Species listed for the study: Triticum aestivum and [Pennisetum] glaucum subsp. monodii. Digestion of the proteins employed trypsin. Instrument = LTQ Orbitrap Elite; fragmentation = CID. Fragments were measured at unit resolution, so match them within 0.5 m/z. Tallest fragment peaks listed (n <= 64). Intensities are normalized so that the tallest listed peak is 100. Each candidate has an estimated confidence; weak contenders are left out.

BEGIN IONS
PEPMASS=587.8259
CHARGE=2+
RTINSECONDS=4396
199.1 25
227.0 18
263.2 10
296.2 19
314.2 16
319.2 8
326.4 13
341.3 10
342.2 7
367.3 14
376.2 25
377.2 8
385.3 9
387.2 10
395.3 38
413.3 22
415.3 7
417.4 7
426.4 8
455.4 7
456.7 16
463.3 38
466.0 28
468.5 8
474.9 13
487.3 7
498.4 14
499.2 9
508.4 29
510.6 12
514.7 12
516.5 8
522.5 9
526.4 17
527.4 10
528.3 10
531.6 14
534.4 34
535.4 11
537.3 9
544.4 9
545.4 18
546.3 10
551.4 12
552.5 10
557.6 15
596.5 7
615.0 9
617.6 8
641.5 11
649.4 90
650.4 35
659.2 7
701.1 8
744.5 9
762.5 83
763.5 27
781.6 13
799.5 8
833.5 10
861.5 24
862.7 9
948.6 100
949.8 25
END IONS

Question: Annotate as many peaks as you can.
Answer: b3-H2O (296.2), b3 (314.2), y3 (319.2), y4 (376.2), y4 13C (377.2), a4 (385.3), b4-H2O (395.3), b4 (413.3), y5 (463.3), y10++ (474.9), a5 (498.4), b5-H2O (508.4), b5 (526.4), y6 (534.4), y6 13C (535.4), b6 (641.5), y7 (649.4), y7 13C (650.4), y8 (762.5), y8 13C (763.5), b8-H2O (781.6), b8 (799.5), y9 (861.5), y9 13C (862.7), y10 (948.6)

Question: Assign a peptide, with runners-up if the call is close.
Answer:
1. ILSVLDASGSGR: 0.99

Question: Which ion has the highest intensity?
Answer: m/z 948.6 corresponds to y10, i.e. the last 10 residues (SVLDASGSGR), charge 1+.

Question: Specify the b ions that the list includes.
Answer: b3, b4, b5, b6 and b8.

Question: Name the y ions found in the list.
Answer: y3, y4, y5, y6, y7, y8, y9 and y10.

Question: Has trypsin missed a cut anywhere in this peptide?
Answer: The peptide contains none.